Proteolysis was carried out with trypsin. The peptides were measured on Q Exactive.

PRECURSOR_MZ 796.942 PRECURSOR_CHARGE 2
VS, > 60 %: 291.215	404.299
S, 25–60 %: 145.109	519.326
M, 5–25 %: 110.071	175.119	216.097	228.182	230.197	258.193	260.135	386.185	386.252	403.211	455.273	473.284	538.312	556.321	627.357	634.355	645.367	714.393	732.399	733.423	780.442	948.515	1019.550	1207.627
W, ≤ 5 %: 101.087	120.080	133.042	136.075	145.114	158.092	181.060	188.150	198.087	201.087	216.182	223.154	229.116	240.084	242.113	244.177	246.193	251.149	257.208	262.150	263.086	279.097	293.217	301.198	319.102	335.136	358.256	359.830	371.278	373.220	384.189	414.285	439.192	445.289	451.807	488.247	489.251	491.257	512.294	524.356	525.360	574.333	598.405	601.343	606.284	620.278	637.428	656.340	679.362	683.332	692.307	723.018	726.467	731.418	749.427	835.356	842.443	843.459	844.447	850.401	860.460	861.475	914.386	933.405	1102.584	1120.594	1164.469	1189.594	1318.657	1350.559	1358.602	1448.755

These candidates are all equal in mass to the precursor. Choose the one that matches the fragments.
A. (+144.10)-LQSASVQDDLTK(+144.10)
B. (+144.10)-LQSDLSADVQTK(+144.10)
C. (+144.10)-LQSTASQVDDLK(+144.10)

Option C: (+144.10)-LQSTASQVDDLK(+144.10).

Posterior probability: 99%
Labelled peaks:
  404.299 y2
  291.215 y1
  145.109 tag ion
  519.326 y3
  258.193 b1
  386.252 b2
  556.321 b4-18
  634.355 y4
  230.197 a1
  733.423 y5
  627.357 b5-18
  455.273 b3-18
  948.515 y7
  473.284 b3
  216.097 int QS
  645.367 b5
  1019.550 y8
  1207.627 y10
  714.393 b6-18
  732.399 b6
  445.289 a3
  574.333 b4
  861.475 y6
  842.443 b7-18
  358.256 a2
  1120.594 y9
  860.460 b7
  1102.584 y9-18
  1318.657 y11-17
  844.447 y6-17
  1189.594 b10
  198.087 int QS-18
  843.459 y6-18
  229.116 int DL